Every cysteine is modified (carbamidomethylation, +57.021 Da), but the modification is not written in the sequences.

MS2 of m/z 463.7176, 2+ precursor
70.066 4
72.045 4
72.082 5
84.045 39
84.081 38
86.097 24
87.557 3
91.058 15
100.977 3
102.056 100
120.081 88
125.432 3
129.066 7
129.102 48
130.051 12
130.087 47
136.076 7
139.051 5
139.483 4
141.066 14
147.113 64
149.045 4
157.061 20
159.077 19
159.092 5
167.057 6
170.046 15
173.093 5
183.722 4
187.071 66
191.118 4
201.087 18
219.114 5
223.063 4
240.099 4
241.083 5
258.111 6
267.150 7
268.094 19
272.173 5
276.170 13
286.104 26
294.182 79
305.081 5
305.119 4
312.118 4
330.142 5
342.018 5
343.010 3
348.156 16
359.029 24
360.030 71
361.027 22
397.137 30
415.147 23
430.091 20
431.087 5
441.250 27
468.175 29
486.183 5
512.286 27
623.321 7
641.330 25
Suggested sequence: [+27.9949]-AGEEAFFK
Confidence: probable
Other possibilities: nothing close
PTMs: formylation on the N-terminus
Formula: C43H59N9O14
Theoretical neutral mass: 925.4181 Da
Intensity explained: 74%
Cleavages seen: 6 of 7
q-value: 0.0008
Organism: Sordaria macrospora
Measured neutral mass: 925.421 Da
Assignments: 72.045 -> a1, 84.045 -> Imm-E-H2O, 84.081 -> Imm-K-NH3, 102.056 -> Imm-E, 120.081 -> Imm-F, 129.066 -> a2, 129.102 -> y1-H2O, 130.087 -> y1-NH3, 139.051 -> b2-H2O, 147.113 -> y1, 157.061 -> b2, 159.077 -> internal GE-CO, 173.093 -> internal EA-CO, 187.071 -> internal GE, 191.118 -> internal AF-CO, 201.087 -> internal EA, 219.114 -> internal AF, 258.111 -> a3, 268.094 -> b3-H2O, 276.170 -> y2-H2O, 286.104 -> b3, 294.182 -> y2, 348.156 -> internal EAF, 397.137 -> b4-H2O, 415.147 -> b4, 441.250 -> y3, 468.175 -> b5-H2O, 486.183 -> b5, 512.286 -> y4, 623.321 -> y5-H2O, 641.330 -> y5

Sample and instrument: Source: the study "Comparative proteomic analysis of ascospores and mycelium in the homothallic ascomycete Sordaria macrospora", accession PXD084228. The sample was obtained from Sordaria macrospora. The sample: genotype: wild type; medium: SWG medium. Digestion enzyme: trypsin. Instrument: Q Exactive HF (fragmentation by HCD).